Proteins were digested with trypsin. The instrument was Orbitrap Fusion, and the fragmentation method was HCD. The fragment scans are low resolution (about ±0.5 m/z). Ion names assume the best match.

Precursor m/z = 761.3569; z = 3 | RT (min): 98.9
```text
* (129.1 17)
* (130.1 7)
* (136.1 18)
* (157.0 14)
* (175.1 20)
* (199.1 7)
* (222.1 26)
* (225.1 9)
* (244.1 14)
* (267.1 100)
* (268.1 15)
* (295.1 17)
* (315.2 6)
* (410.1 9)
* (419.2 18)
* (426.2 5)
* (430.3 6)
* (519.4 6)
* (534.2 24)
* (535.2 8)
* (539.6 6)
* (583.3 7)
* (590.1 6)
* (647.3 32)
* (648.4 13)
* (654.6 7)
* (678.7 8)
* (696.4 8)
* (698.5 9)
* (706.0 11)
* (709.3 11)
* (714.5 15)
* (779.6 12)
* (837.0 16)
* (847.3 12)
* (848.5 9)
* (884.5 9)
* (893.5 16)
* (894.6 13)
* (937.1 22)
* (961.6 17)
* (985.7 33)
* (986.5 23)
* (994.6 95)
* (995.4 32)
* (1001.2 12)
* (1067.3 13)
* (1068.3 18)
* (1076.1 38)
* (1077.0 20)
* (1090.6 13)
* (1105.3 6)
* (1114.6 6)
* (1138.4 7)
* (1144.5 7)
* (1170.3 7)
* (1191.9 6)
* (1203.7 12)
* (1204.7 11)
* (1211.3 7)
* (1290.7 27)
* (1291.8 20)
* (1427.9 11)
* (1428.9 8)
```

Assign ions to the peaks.
a2 267.1
y17++ 994.6
y18++ 1076.1
y17-H2O++ 985.7
y5 647.3
y11 1290.7
y4 534.2
y16++ 937.1
y11 isotope 1291.8
y1 175.1
imm(Y) 136.1
y3 419.2
y8 961.6
b2 295.1
y15++ 893.5
y14++ 837.0
y12++ 714.5
y1-H2O 157.0
y5 isotope 648.4
y9 1090.6
y10 1203.7
y7 847.3
b12-H2O++ 709.3
y10 isotope 1204.7
y12 1427.9
b3 410.1
y15-H2O++ 884.5
y4 isotope 535.2
y12 isotope 1428.9

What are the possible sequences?
MYDSLNMHSLENSLIDIMR
How sure: 99%

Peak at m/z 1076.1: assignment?
The peak at m/z 1076.1 comes from y18++, that is, the last 18 residues (YDSLNMHSLENSLIDIMR), charge 2+.

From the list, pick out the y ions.
y1, y3, y4, y5, y7, y8, y9, y10, y11, y12, y14, y15, y16, y17 and y18.

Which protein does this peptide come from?
Cytoplasmic polyadenylation element-binding protein 2 (Cpeb2, Q812E0), residues 178 to 196.

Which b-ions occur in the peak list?
b2 and b3.